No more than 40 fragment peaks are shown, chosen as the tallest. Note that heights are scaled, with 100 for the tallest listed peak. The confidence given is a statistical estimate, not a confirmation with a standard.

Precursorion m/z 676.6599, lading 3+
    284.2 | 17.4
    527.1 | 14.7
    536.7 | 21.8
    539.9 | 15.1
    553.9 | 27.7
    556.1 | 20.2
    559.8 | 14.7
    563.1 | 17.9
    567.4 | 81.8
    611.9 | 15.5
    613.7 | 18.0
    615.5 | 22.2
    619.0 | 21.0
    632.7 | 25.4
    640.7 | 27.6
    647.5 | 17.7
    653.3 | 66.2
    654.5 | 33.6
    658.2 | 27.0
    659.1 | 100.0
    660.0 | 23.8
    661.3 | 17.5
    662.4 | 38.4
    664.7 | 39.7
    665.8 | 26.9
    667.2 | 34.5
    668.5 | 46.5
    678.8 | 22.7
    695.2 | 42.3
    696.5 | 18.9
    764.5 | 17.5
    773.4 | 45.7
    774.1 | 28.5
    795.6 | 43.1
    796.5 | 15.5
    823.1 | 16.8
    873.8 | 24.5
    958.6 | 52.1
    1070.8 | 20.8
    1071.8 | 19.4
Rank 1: APNTVAEC(+57.02)NIYLDPHSAR, 0.90
Mods: carbamidomethylation on C8 | Monoisotopic mass: 2026.9531 Da | Error: +2.4 ppm | Intensity explained: 35% | Cleavages seen: 8 of 17 | Residues whose order the peaks leave open: P2-N3, A6-N9, L12-D13, P14-R18
Peak labels: 567.4 is y5; 653.3 is y17^3; 958.6 is y8; 773.4 is y13^2; 795.6 is y7; 873.8 is y15^2; 536.7 is y9^2; 1070.8 is b10; 764.5 is y13-18^2; 284.2 is y5^2; 823.1 is y14^2; 796.5 is y7 13C

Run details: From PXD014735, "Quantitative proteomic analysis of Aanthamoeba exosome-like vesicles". The analysed material came from Acanthamoeba castellanii. Experimental condition: strain: ATCC 30010; material: extracellular vesicles from culture supernatant; medium: PYG medium (proteose peptone yeast extract glucose); extract: exosome-like vesicle protein, trypsin digest, desalted. Enzymatic digestion was performed using trypsin. Instrument and fragmentation method: LTQ Orbitrap, CID. Fragment tolerance: 0.5 m/z.